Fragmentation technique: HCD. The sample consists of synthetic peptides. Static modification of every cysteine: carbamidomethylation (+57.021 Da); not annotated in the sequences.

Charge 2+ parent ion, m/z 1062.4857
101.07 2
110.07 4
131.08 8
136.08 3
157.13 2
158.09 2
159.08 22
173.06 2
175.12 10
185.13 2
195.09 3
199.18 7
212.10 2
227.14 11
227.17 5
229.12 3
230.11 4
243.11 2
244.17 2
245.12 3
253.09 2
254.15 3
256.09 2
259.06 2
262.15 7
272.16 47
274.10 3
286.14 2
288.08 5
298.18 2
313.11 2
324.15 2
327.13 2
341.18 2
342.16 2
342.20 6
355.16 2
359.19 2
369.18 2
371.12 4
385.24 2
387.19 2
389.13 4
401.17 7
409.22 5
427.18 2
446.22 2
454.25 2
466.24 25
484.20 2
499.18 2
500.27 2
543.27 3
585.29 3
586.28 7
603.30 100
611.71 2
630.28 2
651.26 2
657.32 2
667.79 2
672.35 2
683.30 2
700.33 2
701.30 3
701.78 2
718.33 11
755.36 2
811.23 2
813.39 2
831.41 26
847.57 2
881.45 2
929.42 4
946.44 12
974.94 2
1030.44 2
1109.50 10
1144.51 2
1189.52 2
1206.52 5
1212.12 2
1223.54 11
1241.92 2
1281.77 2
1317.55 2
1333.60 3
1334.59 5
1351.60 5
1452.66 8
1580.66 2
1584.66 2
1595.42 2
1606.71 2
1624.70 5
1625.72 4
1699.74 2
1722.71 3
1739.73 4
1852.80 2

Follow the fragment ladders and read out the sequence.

Precursor record: m/z 1062.4857 | charge 2+ | neutral mass 2122.957 Da.

The y series is read from the C-terminus and starts from water plus a proton (19.018):
y1 175.12: +156.10 = R
y2 262.15: +87.03 = S
y3 409.22: +147.07 = F
y4 466.24: +57.02 = G
y5 603.30: +137.06 = H
y6 718.33: +115.03 = D
y7 831.41: +113.08 = L/I
y8 946.44: +115.03 = D
y9 1109.50: +163.06 = Y
y10 1223.54: +114.04 = N
y11 1351.60: +128.06 = Q
y12 1452.66: +101.06 = T
y14 1624.70: +172.04 = a mass that would fit D + G
y15 1739.73: +115.03 = D
y16 1852.80: +113.07 = L/I
Last y ion to whole peptide (MH+): 271.16 = a gap of unknown composition

The b-ion series, read from the N-terminus, with a start of 1.007 (one proton):
b2 159.08: +158.07 = a mass that would fit A + S, or G + T
b3 272.16: +113.08 = L/I
b4 385.24: +113.08 = L/I
b5 500.27: +115.03 = D

The steps fix [158.07]LLD[172.04]TQNYDLDHGFSR, where a mass stands for residues that they leave open. L is written for L/I.

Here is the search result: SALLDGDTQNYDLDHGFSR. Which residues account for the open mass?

Gap 158.07 -> SA (158.069)
Gap 172.04 -> GD (172.048)
Calculated mass 2122.956 Da; observed 2122.957 Da.

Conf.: confident, 99%
Fragment assignments:
- y1, 175.12
- y2, 262.15
- y3, 409.22
- y4, 466.24
- y5, 603.30
- y6, 718.33
- y7, 831.41
- y8, 946.44
- y9, 1109.50
- y10, 1223.54
- y11, 1351.60
- y12, 1452.66
- y14, 1624.70
- y15, 1739.73
- y16, 1852.80
- b2, 159.08
- b3, 272.16
- b4, 385.24
- b5, 500.27
- y1-NH3, 158.09
- y2-NH3, 245.12
- y5-H2O, 585.29
- y5-NH3, 586.28
- y6-NH3, 701.30
- y7-H2O, 813.39
- y8-NH3, 929.42
- y10-NH3, 1206.52
- y11-H2O, 1333.60
- y11-NH3, 1334.59
- y11-NH3++, 667.79
- y15-NH3, 1722.71
- y17-NH3++, 974.94
- b3-H2O, 254.15
- b8-H2O, 755.36
- a2, 131.08
- a3, 244.17
- AL-CO internal, 157.13
- DG internal, 173.06
- AL internal, 185.13
- HG internal, 195.09
- LL-CO internal, 199.18
- TQ-H2O internal, 212.10
- LL internal, 227.17
- LD internal, 229.12
- TQ internal, 230.11
- QN internal, 243.11
- DH internal, 253.09
- GDT-H2O internal, 256.09
- GDT internal, 274.10
- LDG internal, 286.14
- DGD internal, 288.08
- HGF internal, 342.16
- LLD internal, 342.20
- LDGD internal, 401.17
- immonium Q, 101.07
- immonium H, 110.07
- immonium Y, 136.08